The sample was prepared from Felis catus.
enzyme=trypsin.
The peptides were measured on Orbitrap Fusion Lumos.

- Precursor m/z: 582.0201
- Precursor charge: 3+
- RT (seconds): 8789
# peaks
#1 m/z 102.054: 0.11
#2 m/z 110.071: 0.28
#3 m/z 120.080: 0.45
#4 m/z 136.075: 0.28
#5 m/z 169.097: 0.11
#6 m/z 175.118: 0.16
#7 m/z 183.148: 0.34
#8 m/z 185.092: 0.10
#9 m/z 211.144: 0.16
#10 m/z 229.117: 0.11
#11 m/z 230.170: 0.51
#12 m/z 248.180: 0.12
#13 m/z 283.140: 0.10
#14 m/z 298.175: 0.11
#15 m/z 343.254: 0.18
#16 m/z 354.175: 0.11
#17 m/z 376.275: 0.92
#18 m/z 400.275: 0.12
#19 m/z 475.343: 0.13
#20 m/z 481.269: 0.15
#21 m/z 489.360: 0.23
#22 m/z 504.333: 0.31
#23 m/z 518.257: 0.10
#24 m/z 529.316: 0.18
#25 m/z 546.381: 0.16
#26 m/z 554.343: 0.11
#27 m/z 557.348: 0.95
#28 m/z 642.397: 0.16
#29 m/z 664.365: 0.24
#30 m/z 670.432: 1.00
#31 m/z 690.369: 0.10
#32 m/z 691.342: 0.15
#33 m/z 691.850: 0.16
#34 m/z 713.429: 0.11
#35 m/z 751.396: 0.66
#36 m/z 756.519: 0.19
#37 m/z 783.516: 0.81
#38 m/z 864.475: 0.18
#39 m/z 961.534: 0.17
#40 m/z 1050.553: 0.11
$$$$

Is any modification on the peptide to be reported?
Yes, modified as follows: a TMT 6/10/11-plex tag on the N-terminus, carbamidomethylation on C9 and a TMT 6/10/11-plex tag on K11.

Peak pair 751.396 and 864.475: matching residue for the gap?
Observed 113.079, residue mass 113.084, matched to leucine or isoleucine (L/I).

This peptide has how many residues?
11 amino acid residues.

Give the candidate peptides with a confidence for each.
1) (tmt)-LVDLLPLSC(cam)QK(tmt) (prob. 99%)

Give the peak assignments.
int(LP-CO) 183.15, int(LP) 211.14, int(DL) 229.12, tag ion 230.17, int(PLS) 298.18, b1+ 343.25, y1+ 376.28, y6++ 481.27, y2+ 504.33, b3+ 557.35, y3+ 664.37, b4+ 670.43, y4+ 751.40, b5+ 783.52, y5+ 864.48, y6+ 961.53

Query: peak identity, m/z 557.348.
For m/z 557.348, the assignment is b3+: the first 3 residues (LVD), charge 1+.